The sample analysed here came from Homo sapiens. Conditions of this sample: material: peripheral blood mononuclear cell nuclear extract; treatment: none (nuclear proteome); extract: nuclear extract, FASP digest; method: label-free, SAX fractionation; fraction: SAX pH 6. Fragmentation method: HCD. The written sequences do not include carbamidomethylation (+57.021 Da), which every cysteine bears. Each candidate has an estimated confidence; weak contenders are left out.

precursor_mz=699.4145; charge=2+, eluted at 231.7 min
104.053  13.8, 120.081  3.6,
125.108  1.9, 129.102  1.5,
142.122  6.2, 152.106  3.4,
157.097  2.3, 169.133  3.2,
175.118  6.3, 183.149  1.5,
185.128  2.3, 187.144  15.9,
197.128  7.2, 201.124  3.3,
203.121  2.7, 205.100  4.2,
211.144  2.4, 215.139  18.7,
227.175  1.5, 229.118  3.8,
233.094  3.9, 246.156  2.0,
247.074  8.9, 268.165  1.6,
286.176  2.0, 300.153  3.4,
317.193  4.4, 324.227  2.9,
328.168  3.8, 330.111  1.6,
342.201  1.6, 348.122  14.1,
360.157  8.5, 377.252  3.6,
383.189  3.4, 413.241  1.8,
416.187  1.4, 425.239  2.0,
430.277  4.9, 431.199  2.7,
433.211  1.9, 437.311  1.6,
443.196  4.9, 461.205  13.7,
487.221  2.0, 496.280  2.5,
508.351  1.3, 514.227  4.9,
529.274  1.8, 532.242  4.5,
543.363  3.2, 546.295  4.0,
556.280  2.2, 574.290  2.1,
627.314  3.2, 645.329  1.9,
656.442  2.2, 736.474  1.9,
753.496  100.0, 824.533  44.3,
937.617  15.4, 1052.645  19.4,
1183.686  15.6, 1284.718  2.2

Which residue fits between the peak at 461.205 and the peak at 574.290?
The interval measures 113.085 and matches leucine or isoleucine (L/I), residue mass 113.084.

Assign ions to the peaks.
175.118: y1 +R; 246.156: y2 +A; 317.193: y3 +A; 430.277: y4 +L; 543.363: y5 +L; 656.442: y6 +L; 753.496: y7 +P; 377.252: y7^2; 824.533: y8 +A; 937.617: y9 +L; 1052.645: y10 +D; 1183.686: y11 +M; 215.139: b2 +LT; 461.205: b4 +MD; 574.290: b5 +L; 645.329: b6 +A; 736.474: y7-NH3; 197.128: b2-H2O; 328.168: b3-H2O; 443.196: b4-H2O; 556.280: b5-H2O; 627.314: b6-H2O; 187.144: a2; 433.211: a4; 546.295: a5; 183.149: PL-CO internal; 185.128: LA internal; 201.124: DL-CO internal; 205.100: TM-CO internal; 211.144: PL internal; 227.175: LL internal; 229.118: DL internal; 233.094: TM internal; 247.074: MD internal; 300.153: DLA internal; 324.227: PLL internal; 330.111: TMD-H2O internal; 348.122: TMD internal; 360.157: MDL internal; 431.199: MDLA internal; 437.311: PLLL internal; 508.351: PLLLA internal; 104.053: Imm-M

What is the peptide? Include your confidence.
LTMDLAPLLLAAR (99%)

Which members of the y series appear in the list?
y1, y2, y3, y4, y5, y6, y7, y8, y9, y10 and y11.